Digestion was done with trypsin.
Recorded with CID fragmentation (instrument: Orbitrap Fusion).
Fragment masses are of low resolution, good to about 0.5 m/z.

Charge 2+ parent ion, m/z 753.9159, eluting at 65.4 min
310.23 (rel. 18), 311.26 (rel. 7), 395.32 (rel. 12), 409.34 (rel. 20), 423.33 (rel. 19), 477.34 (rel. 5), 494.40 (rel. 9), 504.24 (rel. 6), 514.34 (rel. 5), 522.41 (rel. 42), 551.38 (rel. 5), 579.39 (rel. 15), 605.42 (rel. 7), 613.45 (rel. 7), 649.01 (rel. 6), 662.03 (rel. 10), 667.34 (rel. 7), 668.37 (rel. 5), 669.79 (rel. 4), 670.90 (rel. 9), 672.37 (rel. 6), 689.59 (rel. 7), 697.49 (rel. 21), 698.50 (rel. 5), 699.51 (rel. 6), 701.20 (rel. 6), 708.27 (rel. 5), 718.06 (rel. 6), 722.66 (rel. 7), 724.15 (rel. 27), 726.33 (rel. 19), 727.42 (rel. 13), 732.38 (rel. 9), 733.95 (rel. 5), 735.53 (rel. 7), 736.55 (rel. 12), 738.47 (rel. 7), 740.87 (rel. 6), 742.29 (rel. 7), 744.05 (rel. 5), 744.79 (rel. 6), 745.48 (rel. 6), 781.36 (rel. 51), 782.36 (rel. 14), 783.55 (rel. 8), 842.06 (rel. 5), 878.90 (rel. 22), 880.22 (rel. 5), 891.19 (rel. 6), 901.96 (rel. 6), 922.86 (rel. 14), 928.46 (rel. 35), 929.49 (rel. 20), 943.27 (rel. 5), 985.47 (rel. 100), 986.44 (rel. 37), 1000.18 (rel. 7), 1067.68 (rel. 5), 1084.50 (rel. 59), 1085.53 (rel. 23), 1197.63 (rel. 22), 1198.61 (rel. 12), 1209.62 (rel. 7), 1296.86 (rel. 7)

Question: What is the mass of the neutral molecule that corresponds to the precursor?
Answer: M = (m/z − 1.00728) × 2 = 1505.817 Da.

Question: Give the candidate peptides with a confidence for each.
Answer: LPVIVGFGGYNSAGR
Certainty: very strong, 99%

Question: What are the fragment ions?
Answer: 310.23 (b3+), 395.32 (a4+), 423.33 (b4+), 494.40 (a5+), 504.24 (y5+), 522.41 (b5+), 551.38 (a6+), 579.39 (b6+), 649.01 (y13++), 667.34 (y6+), 697.49 (y14++), 726.33 (b7+), 781.36 (y8+), 782.36 (y8+ isotope), 928.46 (y9+), 929.49 (y9+ isotope), 985.47 (y10+), 986.44 (y10+ isotope), 1084.50 (y11+), 1085.53 (y11+ isotope), 1197.63 (y12+), 1198.61 (y12+ isotope)

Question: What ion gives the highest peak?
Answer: You are looking at y10+ at m/z 985.47, which corresponds to the last 10 residues (GFGGYNSAGR), charge 1+.

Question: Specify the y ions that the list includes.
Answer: y5, y6, y8, y9, y10, y11, y12, y13 and y14.